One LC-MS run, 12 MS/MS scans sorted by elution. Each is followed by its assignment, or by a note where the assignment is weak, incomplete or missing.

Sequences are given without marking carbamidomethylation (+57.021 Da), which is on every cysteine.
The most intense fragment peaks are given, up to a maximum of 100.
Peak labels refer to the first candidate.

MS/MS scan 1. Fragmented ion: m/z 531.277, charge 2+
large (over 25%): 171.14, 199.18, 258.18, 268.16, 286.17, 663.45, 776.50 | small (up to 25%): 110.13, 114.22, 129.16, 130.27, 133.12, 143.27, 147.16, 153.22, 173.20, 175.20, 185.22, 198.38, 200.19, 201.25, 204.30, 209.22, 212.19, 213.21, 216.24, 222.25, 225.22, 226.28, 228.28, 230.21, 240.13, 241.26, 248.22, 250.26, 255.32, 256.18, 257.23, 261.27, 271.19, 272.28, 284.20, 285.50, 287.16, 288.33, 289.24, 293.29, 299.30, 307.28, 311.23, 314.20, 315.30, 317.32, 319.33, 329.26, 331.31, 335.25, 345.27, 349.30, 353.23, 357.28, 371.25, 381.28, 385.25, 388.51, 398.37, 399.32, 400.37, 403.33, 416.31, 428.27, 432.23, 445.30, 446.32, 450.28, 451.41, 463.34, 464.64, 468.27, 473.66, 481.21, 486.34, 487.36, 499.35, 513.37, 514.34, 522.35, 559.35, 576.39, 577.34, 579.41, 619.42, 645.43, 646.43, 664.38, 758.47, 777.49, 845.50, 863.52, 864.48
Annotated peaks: y1 (147.16); y2 (248.22); y3 (349.30); y4 (463.34); y5 (576.39); y6 (663.45); y7 (776.50); y8 (863.52); b2 (199.18); b3 (286.17); b5 (486.34); y1-H2O (129.16); y2-H2O (230.21); y4-H2O (445.30); y4-NH3 (446.32); y6-H2O (645.43); y7-H2O (758.47); b3-H2O (268.16); b4-H2O (381.28); b5-H2O (468.27); a2 (171.14); a3 (258.18); a4 (371.25); y5+i (577.34); y6+i (664.38); y7+i (777.49); y8+i (864.48)
Potential peptides: {"[+26.0157]-DGSISINTTK": "85%"}
Modifications: an acetaldehyde adduct on the N-terminus; Explained intensity: 64%; Bond coverage: 8 of 9

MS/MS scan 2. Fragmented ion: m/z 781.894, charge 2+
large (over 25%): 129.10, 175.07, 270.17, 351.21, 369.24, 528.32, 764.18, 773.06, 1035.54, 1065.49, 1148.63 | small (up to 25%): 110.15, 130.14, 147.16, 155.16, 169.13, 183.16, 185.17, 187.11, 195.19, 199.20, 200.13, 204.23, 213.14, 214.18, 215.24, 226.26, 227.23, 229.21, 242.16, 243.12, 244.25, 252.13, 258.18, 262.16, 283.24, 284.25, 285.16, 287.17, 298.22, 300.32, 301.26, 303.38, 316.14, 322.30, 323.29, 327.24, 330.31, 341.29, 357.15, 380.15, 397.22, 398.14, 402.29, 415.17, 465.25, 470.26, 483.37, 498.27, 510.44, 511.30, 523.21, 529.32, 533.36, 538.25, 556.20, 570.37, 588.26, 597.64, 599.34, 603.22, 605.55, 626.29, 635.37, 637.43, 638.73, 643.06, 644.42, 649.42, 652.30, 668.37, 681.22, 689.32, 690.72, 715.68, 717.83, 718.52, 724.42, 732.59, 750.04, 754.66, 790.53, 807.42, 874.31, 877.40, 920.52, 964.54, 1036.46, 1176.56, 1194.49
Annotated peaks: y1 (175.07); y2 (303.38); y4 (528.32); y6 (790.53); y7 (877.40); y8 (964.54); y9 (1065.49); y9^2 (533.36); y10 (1194.49); b2 (183.16); b3 (270.17); b4 (369.24); b5 (498.27); b6 (599.34); b9 (920.52); b10 (1035.54); y4-NH3 (511.30); y5-NH3 (626.29); y10-H2O (1176.56); b3-H2O (252.13); b4-H2O (351.21); b7-H2O (668.37); a2 (155.16); a3 (242.16); a4 (341.29); a5 (470.26); precursor-H2O^2 (773.06); y4+i (529.32); b10+i (1036.46)
Potential peptides: {"[+26.0157]-VGSVETSSFDPQKR": "85%"}
Modifications: an acetaldehyde adduct on the N-terminus; Explained intensity: 44%; Bond coverage: 11 of 13

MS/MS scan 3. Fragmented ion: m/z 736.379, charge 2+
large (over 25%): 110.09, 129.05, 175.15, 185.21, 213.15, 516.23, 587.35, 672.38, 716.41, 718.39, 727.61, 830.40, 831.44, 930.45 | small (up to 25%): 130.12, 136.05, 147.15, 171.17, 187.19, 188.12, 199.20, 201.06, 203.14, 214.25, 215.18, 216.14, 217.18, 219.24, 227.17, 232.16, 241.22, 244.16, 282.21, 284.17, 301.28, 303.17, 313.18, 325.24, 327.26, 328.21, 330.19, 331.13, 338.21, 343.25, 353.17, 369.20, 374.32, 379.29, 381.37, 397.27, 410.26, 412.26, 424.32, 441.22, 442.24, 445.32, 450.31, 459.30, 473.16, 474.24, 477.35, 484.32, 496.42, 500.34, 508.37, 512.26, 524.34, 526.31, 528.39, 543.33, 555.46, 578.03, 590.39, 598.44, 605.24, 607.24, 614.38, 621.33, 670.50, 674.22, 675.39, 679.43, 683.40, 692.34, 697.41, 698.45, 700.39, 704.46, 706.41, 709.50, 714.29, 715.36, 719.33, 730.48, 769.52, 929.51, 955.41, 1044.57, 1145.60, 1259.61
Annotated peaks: y1 (175.15); y2 (232.16); y3 (303.17); y4 (374.32); y5 (445.32); y6 (516.23); y7 (587.35); y8 (715.36); y9 (830.40); y10 (929.51); y11 (1044.57); y12 (1145.60); y13 (1259.61); b2 (213.15); b3 (327.26); b5 (543.33); b4-H2O (410.26); b5-NH3 (526.31); a2 (185.21); a6 (614.38); precursor-H2O^2 (727.61)
Potential peptides: {"LVNTN[+0.9840]VDQAAAAAGR": "95%"}
Modifications: deamidation on N5; Explained intensity: 30%; Bond coverage: 13 of 14

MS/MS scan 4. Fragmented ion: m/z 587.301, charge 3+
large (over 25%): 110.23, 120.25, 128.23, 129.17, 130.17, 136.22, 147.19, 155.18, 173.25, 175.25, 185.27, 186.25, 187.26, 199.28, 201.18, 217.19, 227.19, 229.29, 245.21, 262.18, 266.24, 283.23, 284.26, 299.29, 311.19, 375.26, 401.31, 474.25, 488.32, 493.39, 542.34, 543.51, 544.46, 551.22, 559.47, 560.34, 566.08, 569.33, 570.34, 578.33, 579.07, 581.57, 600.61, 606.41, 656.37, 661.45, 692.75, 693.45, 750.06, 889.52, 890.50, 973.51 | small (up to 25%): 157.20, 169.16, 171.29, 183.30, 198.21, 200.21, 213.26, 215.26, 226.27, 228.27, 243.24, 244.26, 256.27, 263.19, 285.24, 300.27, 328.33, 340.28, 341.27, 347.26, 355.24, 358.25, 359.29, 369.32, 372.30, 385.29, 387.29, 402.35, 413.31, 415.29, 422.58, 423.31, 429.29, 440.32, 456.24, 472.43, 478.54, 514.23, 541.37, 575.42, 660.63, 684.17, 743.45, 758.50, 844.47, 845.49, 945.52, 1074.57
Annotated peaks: y1 (147.19); y4 (472.43); y11^2 (600.61); b2 (186.25); y1-H2O (129.17); y2-NH3 (243.24); b2-NH3 (169.16); imm(H) (110.23)
Potential peptides: {"QGTDSALAM[+15.9949]AMGHVILK picked at isotope +1": "35%", "QGTDSALAMAM[+15.9949]GHVILK picked at isotope +1": "15%"}
Localization is not certain.

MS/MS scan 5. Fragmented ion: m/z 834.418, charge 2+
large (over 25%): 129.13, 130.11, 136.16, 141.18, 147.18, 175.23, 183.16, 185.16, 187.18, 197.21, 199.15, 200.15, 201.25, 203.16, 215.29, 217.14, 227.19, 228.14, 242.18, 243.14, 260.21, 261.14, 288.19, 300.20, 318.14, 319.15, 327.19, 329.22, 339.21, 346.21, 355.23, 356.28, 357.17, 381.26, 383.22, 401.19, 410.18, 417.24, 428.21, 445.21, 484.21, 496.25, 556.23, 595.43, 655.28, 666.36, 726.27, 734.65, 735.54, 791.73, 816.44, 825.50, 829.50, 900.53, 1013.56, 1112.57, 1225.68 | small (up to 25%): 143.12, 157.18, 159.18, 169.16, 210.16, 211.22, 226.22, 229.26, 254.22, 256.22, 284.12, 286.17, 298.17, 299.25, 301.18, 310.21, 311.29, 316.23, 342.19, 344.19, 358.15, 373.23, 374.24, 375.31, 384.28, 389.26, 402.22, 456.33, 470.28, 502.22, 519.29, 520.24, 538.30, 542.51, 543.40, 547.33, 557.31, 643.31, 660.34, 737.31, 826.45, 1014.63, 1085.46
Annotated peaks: y1 (147.18); y2 (310.21); y3 (381.26); y4 (496.25); y5 (595.43); y6 (666.36); y7 (829.50); y8 (900.53); y9 (1013.56); y10 (1112.57); b2 (141.18); b3 (228.14); b4 (357.17); b5 (428.21); b6 (556.23); b7 (655.28); y1-H2O (129.13); b3-H2O (210.16); b4-H2O (339.21); b5-H2O (410.18); b6-H2O (538.30); a4 (329.22); precursor-H2O^2 (825.50); imm(Y) (136.16); b4+i (358.15); b6+i (557.31); y9+i (1014.63)
Potential peptides: {"[+26.0157]-GGSEAQVIAYAVDAYK": "90%"}
Modifications: an acetaldehyde adduct on the N-terminus; Explained intensity: 36%; Bond coverage: 14 of 15; Species: Salmonella phage

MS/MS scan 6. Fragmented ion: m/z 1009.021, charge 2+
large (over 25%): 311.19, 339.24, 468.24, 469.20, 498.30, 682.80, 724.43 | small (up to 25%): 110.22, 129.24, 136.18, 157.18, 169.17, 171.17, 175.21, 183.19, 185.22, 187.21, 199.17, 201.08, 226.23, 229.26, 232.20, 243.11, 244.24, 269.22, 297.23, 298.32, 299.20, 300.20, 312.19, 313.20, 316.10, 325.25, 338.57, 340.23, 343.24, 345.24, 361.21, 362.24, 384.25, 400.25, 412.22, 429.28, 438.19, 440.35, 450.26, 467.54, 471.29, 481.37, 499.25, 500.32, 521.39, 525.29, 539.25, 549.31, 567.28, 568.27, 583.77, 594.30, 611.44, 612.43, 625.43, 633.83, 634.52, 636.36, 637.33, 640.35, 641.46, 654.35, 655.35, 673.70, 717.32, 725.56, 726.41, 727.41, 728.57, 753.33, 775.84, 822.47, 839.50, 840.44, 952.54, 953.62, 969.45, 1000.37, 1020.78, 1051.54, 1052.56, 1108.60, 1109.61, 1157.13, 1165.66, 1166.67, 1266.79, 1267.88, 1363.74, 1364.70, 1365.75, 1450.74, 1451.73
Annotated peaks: y1 (175.21); y2 (232.20); y3 (361.21); y4 (498.30); y5 (611.44); y6 (724.43); y7 (839.50); y8 (952.54); y9 (1051.54); y10 (1108.60); y11 (1165.66); y12 (1266.79); y13 (1363.74); y13^2 (682.80); y14 (1450.74); b2 (169.17); b3 (226.23); b4 (339.24); b5 (468.24); b6 (567.28); b7 (654.35); y1-H2O (157.18); y3-H2O (343.24); y5-NH3 (594.30); y7-NH3 (822.47); b5-H2O (450.26); b6-H2O (549.31); b7-H2O (636.36); a4 (311.19); a6 (539.25); imm(H) (110.22); y3+i (362.24); b5+i (469.20); y5+i (612.43); y10+i (1109.61)
Potential peptides: {"AN[-17.0265]GLEVSPTGGVLDLIHEGR": "65%"}

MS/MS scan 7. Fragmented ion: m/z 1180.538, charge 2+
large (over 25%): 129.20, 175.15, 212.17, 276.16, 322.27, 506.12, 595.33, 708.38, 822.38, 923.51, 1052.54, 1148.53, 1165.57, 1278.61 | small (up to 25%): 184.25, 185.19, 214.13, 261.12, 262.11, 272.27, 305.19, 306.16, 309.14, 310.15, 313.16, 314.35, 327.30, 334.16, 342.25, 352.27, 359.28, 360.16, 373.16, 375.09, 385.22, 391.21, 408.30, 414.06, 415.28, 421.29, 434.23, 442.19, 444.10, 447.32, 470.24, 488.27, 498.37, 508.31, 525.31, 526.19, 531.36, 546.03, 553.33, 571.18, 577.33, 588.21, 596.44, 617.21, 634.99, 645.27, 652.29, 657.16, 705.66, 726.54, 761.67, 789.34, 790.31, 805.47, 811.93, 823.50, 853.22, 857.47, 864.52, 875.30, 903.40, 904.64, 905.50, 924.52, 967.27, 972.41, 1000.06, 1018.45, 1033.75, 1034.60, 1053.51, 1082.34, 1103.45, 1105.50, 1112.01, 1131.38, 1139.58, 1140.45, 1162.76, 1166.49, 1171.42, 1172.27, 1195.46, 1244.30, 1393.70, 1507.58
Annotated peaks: y1 (175.15); y2 (322.27); y3 (421.29); y4 (508.31); y5 (595.33); y6 (708.38); y7 (822.38); y8 (923.51); y9 (1052.54); y10 (1165.57); y11 (1278.61); y12 (1393.70); b2 (276.16); b3 (391.21); b4 (506.12); b6 (853.22); b7 (967.27); b8 (1082.34); b9 (1195.46); y2-NH3 (305.19); y5-H2O (577.33); y7-NH3 (805.47); b3-H2O (373.16); b4-H2O (488.27); b5-H2O (617.21); precursor-H2O^2 (1171.42); y5+i (596.44); y7+i (823.50); y8+i (924.52); y9+i (1053.51); y10+i (1166.49)
Potential peptides: {"M[+15.9949]KDDEW[+31.9898]NDIIETNLSSVFR": "60%", "M[+15.9949]KDDEW[+31.9898]NDILETNLSSVFR": "30%"}
Mass alone cannot separate the I and L versions.

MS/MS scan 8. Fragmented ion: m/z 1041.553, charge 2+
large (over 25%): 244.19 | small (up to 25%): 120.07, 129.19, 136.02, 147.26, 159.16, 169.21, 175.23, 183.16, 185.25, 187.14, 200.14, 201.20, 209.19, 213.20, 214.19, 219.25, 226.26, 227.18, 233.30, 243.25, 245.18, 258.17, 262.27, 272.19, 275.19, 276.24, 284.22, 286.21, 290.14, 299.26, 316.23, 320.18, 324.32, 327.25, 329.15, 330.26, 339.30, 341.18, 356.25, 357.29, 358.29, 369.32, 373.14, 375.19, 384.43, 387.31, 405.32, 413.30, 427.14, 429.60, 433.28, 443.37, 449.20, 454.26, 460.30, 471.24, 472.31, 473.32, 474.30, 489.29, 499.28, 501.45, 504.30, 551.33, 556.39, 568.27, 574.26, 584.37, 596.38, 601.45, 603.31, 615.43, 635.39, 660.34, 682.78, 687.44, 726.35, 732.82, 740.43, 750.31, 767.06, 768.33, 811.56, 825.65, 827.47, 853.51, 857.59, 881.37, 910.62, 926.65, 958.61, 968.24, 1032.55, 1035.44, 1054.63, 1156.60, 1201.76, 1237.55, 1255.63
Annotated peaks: y1 (147.26); y2 (244.19); y3 (357.29); y4 (504.30); y5 (601.45); y7 (827.47); y8 (926.65); y9 (1054.63); y10 (1201.76); b3 (320.18); b4 (433.28); b5 (596.38); b7 (768.33); b8 (881.37); b10 (1156.60); b11 (1255.63); y1-H2O (129.19); y2-H2O (226.26); y3-H2O (339.30); y5-NH3 (584.37); b6-H2O (635.39); b7-H2O (750.31); b11-H2O (1237.55); a4 (405.32); a5 (568.27); a7 (740.43); a8 (853.51); imm(Y) (136.02)
Potential peptides: {"FN[+0.9840]GLYGDIFKVPEPFIPK": "85%"}
Modifications: deamidation on N2; Explained intensity: 44%; Bond coverage: 13 of 17

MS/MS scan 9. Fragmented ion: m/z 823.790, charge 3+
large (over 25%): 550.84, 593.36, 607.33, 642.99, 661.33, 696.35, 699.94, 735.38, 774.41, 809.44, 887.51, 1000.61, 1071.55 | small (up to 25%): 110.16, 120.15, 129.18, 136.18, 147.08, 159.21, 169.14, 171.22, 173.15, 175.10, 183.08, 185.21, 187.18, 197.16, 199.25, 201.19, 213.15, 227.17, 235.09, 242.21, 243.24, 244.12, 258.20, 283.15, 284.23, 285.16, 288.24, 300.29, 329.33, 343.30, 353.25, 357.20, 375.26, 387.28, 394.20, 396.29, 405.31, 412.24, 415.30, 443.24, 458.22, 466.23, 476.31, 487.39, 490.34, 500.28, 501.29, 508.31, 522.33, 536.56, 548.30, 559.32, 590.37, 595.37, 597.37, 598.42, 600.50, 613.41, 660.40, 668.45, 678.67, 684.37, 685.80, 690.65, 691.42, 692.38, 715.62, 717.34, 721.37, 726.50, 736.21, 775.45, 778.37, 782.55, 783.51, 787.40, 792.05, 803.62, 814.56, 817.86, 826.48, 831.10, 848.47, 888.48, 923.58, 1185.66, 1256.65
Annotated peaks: y1 (175.10); y2 (288.24); y3 (387.28); y4 (501.29); y5 (661.33); y6 (774.41); y7 (887.51); y8 (1000.61); y9 (1071.55); y10 (1185.66); y11 (1256.65); y14^2 (782.55); y15^2 (831.10); b2 (197.16); b3 (284.23); b4 (412.24); b5 (559.32); b6 (696.35); b7 (809.44); b10^2 (550.84); b11^2 (607.33); b12^2 (642.99); b13^2 (699.94); b14^2 (735.38); b15^2 (792.05); b16^2 (848.47); b4-H2O (394.20); a2 (169.14); b7^2 or b11^3 (405.31); imm(H) (110.16); imm(F) (120.15); y6+i (775.45)
Potential peptides: {"[+26.0157]-LGSQFHIPHGLANALLICNVIR": "90%"}
Modifications: an acetaldehyde adduct on the N-terminus; Explained intensity: 56%; Bond coverage: 19 of 21

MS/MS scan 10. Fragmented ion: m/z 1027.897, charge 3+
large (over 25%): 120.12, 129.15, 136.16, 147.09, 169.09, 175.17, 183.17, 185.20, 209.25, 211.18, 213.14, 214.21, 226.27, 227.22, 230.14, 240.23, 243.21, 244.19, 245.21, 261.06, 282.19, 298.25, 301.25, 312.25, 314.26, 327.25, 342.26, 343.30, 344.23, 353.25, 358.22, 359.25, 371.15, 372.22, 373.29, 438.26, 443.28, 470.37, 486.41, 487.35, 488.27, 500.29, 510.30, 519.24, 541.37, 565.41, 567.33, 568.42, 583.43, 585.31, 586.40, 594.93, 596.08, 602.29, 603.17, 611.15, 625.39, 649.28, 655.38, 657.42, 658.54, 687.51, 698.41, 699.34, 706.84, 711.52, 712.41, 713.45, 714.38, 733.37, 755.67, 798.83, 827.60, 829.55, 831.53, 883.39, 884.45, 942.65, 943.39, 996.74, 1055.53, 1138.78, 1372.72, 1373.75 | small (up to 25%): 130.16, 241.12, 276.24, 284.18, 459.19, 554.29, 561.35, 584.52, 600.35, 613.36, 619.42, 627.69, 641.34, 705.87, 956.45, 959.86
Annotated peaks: y1 (147.09); y2 (244.19); y3 (372.22); y4 (486.41); y5 (585.31); y6 (698.41); y7 (827.60); y8 (942.65); y9 (1055.53); y11^2 (658.54); y12 (1372.72); b2 (213.14); b3 (342.26); b4 (470.37); b5 (583.43); b6 (712.41); b8 (956.45); b11^2 (657.42); b12^2 (705.87); y1-H2O (129.15); y5-H2O (567.33); b5-H2O (565.41); a2 (185.20); a3 (314.26); imm(F) (120.12); b5+i (584.52)
Potential peptides: {"VLEKLEPFQNDPLAIGIM[+15.9949]LDELVNKPK picked at isotope +2": "98%"}
Modifications: oxidation on M18; Explained intensity: 31%; Bond coverage: 19 of 26; Species: Salmonella phage

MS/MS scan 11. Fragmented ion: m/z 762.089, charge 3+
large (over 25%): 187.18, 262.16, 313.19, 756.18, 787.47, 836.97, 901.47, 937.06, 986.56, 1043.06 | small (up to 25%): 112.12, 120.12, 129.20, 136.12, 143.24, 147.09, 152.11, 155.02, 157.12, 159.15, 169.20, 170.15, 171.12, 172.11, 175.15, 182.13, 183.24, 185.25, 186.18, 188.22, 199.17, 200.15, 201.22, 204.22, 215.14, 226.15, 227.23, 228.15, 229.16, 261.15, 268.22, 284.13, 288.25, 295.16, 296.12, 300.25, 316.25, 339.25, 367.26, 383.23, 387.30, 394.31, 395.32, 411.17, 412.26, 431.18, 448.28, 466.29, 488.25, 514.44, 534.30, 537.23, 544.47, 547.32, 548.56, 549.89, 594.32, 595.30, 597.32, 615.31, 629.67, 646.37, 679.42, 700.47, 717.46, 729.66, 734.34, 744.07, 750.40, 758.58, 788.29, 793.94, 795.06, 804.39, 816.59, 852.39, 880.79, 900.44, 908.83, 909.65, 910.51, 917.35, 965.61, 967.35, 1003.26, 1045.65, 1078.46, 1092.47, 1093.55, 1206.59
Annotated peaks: y1 (175.15); y2 (262.16); y4 (448.28); y5 (547.32); y6 (646.37); y7 (717.46); y8 (804.39); y11 (1045.65); y14^2 (679.42); y15^2 (744.07); y16^2 (787.47); y17^2 (836.97); y18^2 (901.47); y19^2 (937.06); y20^2 (986.56); y21^2 (1043.06); b2 (200.15); b3 (313.19); y4-NH3 (431.18); b2-H2O (182.13); b3-H2O (295.16); b3-NH3 (296.12); b4-H2O (394.31); b4-NH3 (395.32); b5-NH3 (466.29); a2 (172.11); y12^2 or b6-H2O (594.32); precursor-H2O^3 (756.18)
Potential peptides: {"QAIVAEVSEVAK[+14.0157]GALSAVVADSR": "80%"}

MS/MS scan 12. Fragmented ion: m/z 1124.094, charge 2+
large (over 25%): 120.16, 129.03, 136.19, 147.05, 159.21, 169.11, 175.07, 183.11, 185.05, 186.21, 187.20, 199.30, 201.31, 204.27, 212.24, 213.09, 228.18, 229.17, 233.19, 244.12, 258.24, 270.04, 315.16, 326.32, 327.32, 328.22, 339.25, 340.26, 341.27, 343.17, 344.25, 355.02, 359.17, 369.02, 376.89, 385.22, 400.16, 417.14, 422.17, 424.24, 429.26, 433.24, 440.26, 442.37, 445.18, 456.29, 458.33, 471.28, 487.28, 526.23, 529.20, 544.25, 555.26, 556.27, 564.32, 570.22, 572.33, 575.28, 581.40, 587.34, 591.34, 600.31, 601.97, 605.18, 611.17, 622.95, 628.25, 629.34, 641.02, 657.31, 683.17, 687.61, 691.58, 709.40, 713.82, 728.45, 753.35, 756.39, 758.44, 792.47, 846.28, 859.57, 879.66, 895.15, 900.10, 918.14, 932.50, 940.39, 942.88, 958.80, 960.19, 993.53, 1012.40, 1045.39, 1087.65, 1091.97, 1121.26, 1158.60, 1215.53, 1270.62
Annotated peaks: y1 (147.05); y2 (204.27); y8 (758.44); y9 (859.57); y11 (1087.65); y12 (1158.60); y13 (1215.53); b3 (400.16); b4 (487.28); b5 (544.25); b6 (657.31); b7 (756.39); b5-H2O (526.23); imm(Y) (136.19)
Potential peptides: {"[+42.0106]-LDESGIVYIGAEVTGGDILVGK": "90%"}
Modifications: acetylation on the N-terminus; Explained intensity: 22%; Bond coverage: 12 of 21

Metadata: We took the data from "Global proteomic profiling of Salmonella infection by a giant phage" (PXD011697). Source species: Salmonella phage SPN3US. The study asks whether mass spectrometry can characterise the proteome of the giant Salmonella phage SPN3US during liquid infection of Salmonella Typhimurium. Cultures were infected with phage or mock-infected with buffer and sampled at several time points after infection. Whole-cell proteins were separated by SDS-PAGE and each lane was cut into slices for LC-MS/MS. Sample conditions: material: cells; medium: M9CA medium with glucose. The proteins had been digested by trypsin. Mass spectrometer: Orbitrap Fusion Lumos. Fragments were measured at unit resolution, so match them within 0.5 m/z.